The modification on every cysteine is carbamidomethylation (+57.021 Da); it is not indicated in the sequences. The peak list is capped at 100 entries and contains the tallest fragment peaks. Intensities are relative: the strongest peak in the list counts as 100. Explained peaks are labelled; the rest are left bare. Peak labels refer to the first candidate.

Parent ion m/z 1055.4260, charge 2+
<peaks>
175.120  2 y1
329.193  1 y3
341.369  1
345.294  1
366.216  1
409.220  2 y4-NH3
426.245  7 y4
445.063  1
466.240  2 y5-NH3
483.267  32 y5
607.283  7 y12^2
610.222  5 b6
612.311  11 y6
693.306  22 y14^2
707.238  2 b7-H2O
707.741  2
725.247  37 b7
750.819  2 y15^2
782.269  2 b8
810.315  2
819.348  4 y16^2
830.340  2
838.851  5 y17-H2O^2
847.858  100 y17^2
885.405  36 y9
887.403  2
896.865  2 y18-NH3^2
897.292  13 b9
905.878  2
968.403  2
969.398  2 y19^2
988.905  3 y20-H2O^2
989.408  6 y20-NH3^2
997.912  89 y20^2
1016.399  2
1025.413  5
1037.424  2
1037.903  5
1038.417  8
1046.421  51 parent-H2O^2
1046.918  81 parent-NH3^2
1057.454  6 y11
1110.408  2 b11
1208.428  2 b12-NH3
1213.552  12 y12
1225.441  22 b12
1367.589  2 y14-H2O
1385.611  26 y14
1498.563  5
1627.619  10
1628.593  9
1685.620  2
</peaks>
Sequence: DGQDGHDGDRGDSGEEGPPGR
Confidence in the match: 99%
Modifications: none
Explained intensity: 90%
Protein: Complement C1q tumor necrosis factor-related protein 2 (C1QTNF2, Q9BXJ5)
Order taken from the database: Q3-D4, S13-E15, P19-G20

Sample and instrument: Sample organism: Homo sapiens. The peptides come from proteins digested with trypsin. The technique used to fragment the peptides was HCD.